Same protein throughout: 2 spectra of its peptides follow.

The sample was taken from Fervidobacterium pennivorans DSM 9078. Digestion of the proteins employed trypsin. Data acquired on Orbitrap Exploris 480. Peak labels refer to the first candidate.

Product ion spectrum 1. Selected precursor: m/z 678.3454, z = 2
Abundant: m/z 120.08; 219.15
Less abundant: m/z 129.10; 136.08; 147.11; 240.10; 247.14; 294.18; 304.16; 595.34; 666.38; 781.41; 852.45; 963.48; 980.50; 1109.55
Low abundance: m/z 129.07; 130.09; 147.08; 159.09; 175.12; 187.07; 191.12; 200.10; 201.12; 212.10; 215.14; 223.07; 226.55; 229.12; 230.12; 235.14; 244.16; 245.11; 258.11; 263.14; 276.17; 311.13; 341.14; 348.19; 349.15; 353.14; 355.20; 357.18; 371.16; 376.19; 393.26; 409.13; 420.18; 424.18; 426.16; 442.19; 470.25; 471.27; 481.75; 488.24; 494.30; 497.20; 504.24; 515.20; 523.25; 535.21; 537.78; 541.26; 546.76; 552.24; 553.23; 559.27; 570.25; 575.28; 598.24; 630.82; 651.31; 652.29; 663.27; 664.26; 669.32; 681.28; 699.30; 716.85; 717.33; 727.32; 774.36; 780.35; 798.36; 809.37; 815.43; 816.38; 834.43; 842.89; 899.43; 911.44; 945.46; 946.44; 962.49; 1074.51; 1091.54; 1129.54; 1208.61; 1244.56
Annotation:
| m/z | ion |
|---|---|
| 120.08 | immonium F |
| 129.10 | y1-H2O |
| 130.09 | y1-NH3 |
| 147.11 | y1 |
| 187.07 | int(AD) |
| 200.10 | int(QA) |
| 201.12 | int(TV) |
| 219.15 | a2 |
| 229.12 | int(VE) |
| 230.12 | int(EQ-CO) |
| 240.10 | int(EQ-H2O) |
| 247.14 | b2 |
| 258.11 | int(EQ) |
| 276.17 | y2-H2O |
| 294.18 | y2 |
| 348.19 | a3 |
| 357.18 | int(VEQ) |
| 376.19 | b3 |
| 481.75 | y9-H2O^2 |
| 494.30 | y4 |
| 504.24 | b4 |
| 546.76 | y10-NH3^2 |
| 575.28 | b5 |
| 595.34 | y5 |
| 666.38 | y6 |
| 781.41 | y7 |
| 852.45 | y8 |
| 962.49 | y9-H2O |
| 963.48 | y9-NH3 |
| 980.50 | y9 |
| 1091.54 | y10-H2O |
| 1109.55 | y10 |
| 1208.61 | y11 |
Ranking:
1. FVEQADATTVFK 0.99

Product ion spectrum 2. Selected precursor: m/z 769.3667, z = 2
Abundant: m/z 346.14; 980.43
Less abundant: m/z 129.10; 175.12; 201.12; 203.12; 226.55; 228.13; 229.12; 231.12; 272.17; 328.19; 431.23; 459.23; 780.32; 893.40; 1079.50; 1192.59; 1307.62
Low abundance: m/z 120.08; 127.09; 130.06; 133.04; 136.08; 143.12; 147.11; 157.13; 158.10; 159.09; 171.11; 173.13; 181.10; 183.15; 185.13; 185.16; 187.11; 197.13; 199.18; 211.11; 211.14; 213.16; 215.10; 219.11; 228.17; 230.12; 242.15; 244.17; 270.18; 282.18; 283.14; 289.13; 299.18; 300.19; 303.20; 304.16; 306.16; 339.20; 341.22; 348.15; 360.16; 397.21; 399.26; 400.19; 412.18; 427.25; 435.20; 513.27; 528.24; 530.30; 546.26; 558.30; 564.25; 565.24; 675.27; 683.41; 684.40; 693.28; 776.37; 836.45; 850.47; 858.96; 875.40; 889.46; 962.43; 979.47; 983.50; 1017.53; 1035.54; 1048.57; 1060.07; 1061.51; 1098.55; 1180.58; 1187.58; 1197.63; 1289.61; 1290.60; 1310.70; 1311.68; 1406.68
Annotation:
| m/z | ion |
|---|---|
| 173.13 | int(SL-CO) |
| 175.12 | y1 |
| 185.16 | int(LV-CO) |
| 187.11 | int(VS) |
| 201.12 | int(SL) |
| 203.12 | a2 |
| 213.16 | int(LV) |
| 215.10 | int(VD) |
| 229.12 | int(DL) |
| 231.12 | b2 |
| 282.18 | int(LVS-H2O) |
| 289.13 | y2-NH3 |
| 300.19 | int(LVS) |
| 306.16 | y2 |
| 328.19 | int(VDL) |
| 346.14 | b3 |
| 431.23 | a4 |
| 435.20 | y3 |
| 459.23 | b4 |
| 530.30 | a5 |
| 558.30 | b5 |
| 564.25 | y4 |
| 675.27 | y5-H2O |
| 693.28 | y5 |
| 780.32 | y6 |
| 893.40 | y7 |
| 962.43 | y8-H2O |
| 980.43 | y8 |
| 1079.50 | y9 |
| 1192.59 | y10 |
| 1289.61 | y11-H2O |
| 1290.60 | y11-H2O 13C |
| 1307.62 | y11 |
| 1406.68 | y12 |
Ranking:
1. MVDLVSLSEEEMR 0.99

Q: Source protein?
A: Oligopeptide/dipeptide ABC transporter, ATP-binding protein (Ferpe_1459, H9UDD5).

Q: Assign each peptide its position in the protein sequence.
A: MVDLVSLSEEEMR (76-88), FVEQADATTVFK (235-246).

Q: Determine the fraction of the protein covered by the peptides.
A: Coverage = 25/333 residues = 8%.